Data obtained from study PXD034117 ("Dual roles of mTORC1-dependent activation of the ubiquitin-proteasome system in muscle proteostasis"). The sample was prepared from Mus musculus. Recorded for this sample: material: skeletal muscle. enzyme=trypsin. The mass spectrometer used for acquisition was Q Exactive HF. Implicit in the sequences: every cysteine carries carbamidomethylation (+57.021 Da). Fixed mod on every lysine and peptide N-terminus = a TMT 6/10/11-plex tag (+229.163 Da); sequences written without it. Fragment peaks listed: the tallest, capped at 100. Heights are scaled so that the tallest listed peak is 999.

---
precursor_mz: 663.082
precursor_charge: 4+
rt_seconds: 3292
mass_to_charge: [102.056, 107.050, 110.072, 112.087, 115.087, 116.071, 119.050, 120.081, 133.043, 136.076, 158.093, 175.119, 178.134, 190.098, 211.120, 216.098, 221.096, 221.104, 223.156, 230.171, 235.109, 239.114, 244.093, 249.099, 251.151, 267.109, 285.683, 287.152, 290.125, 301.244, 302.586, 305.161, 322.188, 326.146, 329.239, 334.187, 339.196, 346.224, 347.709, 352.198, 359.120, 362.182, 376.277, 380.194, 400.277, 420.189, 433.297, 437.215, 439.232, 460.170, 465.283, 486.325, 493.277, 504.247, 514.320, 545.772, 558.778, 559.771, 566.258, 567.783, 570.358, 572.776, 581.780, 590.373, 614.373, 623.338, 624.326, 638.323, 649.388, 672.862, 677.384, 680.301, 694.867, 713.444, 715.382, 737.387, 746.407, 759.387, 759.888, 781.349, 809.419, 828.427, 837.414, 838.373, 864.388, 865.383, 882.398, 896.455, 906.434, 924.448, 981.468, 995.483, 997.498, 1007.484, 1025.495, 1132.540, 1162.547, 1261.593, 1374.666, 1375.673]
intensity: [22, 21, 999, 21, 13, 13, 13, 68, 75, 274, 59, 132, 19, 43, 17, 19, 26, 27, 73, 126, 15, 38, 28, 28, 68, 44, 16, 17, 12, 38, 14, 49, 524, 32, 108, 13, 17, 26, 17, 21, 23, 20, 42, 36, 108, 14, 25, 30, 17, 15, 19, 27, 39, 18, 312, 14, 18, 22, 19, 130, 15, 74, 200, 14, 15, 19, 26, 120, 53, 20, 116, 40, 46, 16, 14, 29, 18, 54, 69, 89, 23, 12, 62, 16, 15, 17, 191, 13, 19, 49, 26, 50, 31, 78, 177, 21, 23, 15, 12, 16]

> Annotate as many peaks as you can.
ion	m/z
y1 +R	175.119
y2 +F	322.188
y3 +D	437.215
y4 +E	566.258
y5 +N	680.301
y6 +T	781.349
y7 +T	882.398
y8 +I	995.483
y9 +H	1132.540
y10 +E	1261.593
y11 +L	1374.666
b1 +V	329.239
b2 +A	400.277
b3 +N	514.320
b4 +Y	677.384
b5 +C	837.414
b6 +S	924.448
b7 +T	1025.495
b8 +H	1162.547
b8²⁺	581.780
b9²⁺ +L	638.323
b10²⁺ +L	694.867
b11²⁺ +E	759.387
y1-NH3	158.093
y2-NH3	305.161
y3-NH3	420.189
y7-H2O	864.388
b6-H2O	906.434
b7-H2O	1007.484
b8-H2O²⁺	572.776
a1	301.244
a3	486.325
a4	649.388
a5	809.419
a6	896.455
a7	997.498
TH-CO internal	211.120
TN internal	216.098
TH-H2O internal	221.104
HL-CO internal	223.156
TH internal	239.114
NE internal	244.093
EH-H2O internal	249.099
HL internal	251.151
EH internal	267.109
STH internal	326.146
THL-H2O internal	334.187
THL internal	352.198
NED internal	359.120
LEH-H2O internal	362.182
LEH internal	380.194
STHL internal	439.232
TNED internal	460.170
THLL internal	465.283
HLLE internal	493.277
imm E	102.056
imm H	110.072
imm R-NH3	112.087
imm F	120.081
imm C(cam)	133.043
imm Y	136.076
tag ion	230.171
b11²⁺ 13C	759.888
y11 13C	1375.673

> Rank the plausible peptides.
VANYCSTHLLEHITTNEDFR
ID confidence: 99%
Could also be: n/a

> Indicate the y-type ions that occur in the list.
y1, y2, y3, y4, y5, y6, y7, y8, y9, y10 and y11.

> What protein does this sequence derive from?
Protein phosphatase 1B (Ppm1b, P36993), residues 67 to 86.

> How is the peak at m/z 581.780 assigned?
Peak m/z 581.780 -> b8²⁺: the first 8 residues (VANYCSTH), charge 2+.